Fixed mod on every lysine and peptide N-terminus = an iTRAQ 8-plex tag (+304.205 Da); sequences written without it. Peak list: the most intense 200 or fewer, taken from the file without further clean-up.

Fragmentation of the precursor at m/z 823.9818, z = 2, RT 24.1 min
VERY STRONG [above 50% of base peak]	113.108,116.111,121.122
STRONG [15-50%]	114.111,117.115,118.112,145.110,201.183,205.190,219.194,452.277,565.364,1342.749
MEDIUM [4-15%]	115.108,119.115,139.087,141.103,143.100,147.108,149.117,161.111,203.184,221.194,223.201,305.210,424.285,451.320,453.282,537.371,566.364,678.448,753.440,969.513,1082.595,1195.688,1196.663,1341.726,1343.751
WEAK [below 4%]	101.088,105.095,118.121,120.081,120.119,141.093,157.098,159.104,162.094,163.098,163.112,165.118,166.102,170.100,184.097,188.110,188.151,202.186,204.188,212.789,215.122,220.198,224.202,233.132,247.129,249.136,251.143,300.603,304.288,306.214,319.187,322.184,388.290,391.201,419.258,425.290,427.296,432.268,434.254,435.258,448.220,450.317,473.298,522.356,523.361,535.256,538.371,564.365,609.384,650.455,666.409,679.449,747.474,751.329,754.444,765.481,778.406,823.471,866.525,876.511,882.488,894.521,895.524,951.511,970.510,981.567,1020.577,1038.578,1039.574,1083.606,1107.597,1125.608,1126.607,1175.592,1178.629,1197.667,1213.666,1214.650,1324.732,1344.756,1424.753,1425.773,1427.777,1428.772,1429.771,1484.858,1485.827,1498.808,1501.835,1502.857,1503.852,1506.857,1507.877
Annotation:
451.320	y1 +K
522.356	y2 +A
609.384	y3 +S
666.409	y4 +G
753.440	y5 +S
882.488	y6 +E
969.513	y7 +S
1082.595	y8 +L
1195.688	y9 +L
452.277	b1 +F
565.364	b2 +L
678.448	b3 +L
765.481	b4 +S
894.521	b5 +E
981.567	b6 +S
1038.578	b7 +G
1125.608	b8 +S
1196.663	b9 +A
951.511	y7-H2O
747.474	b4-H2O
876.511	b5-H2O
1020.577	b7-H2O
1107.597	b8-H2O
1178.629	b9-H2O
424.285	a1
537.371	a2
650.455	a3
866.525	a5
305.210	cleaved tag
113.108	tag reporter
114.111	tag reporter
115.108	tag reporter
116.111	tag reporter
117.115	tag reporter
118.112	tag reporter
118.121	tag reporter
119.115	tag reporter
120.119	tag reporter
121.122	tag reporter
306.214	cleaved tag 13C
425.290	a1 13C
453.282	b1 13C
523.361	y2 13C
538.371	a2 13C
566.364	b2 13C
679.449	b3 13C
754.444	y5 13C
895.524	b5 13C
970.510	y7 13C
1039.574	b7 13C
1083.606	y8 13C
1126.607	b8 13C
1197.667	b9 13C
Peptide candidates: {"FLLSESGSAK": "99%"}
PTMs: only the fixed ones
Chemical formula: C60[13C]14H123N17[15N]2O22
Calculated mass: 1645.9500 Da
Precursor mass error: -0.6 ppm
Explained intensity: 65%
Species: Acanthochromis polyacanthus
Precursor neutral mass: 1645.949 Da
Order taken from the database: none

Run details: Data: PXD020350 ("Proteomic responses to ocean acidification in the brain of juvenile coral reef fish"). The specimen is from Acanthochromis polyacanthus. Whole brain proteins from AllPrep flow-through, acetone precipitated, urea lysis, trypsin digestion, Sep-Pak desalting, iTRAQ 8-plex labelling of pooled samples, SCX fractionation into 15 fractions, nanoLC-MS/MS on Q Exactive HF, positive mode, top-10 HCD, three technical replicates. Recorded for this sample: material: whole brain; time: juvenile, 5 weeks old; extract: protein, tryptic peptides, SCX fractionated; mixed channels: control and elevated CO2 (short-term, long-term, inter-generational) for sensitive and tolerant parental phenotypes. Protein digestion was performed with trypsin. Note that the instrument was Q Exactive HF.